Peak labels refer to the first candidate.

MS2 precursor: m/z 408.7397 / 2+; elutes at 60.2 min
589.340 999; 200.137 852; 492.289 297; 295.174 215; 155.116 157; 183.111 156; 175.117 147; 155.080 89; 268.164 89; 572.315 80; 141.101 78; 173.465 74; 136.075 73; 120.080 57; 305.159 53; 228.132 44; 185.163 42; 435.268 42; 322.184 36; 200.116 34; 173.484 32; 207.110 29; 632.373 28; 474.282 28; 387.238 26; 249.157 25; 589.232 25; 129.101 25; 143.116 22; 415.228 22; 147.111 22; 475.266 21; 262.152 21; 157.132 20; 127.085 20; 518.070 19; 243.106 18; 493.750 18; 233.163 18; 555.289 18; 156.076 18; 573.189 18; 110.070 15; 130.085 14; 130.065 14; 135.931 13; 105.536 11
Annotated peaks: 120.080: imm. F; 127.085: internal PG-28; 155.080: internal PG; 175.117: y1; 200.137: a2; 228.132: b2; 268.164: internal IPG; 295.174: y5^2; 305.159: y2-17; 322.184: y2; 415.228: internal PGLF; 435.268: y3; 475.266: y4-17; 492.289: y4; 572.315: y5-17; 589.340: y5
Possible sequences:
1) NIPGLFR (99%)
Molecular formula: C38H61N11O9; Monoisotopic mass: 815.4654 Da; Mass error: -0.6 ppm; Explained intensity: 73%; Cleavages seen: 5 of 6; Measured neutral mass: 815.465 Da; Residues whose order the peaks leave open: N1-I2

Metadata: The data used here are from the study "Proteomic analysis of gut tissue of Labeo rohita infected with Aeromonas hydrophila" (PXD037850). Sample: Labeo rohita. The sample: material: intestine tissue; treatment: vehicle (PBS injection); time: 48 hours post infection. The proteins underwent trypsin digestion. Which instrument and fragmentation? Orbitrap Fusion and HCD.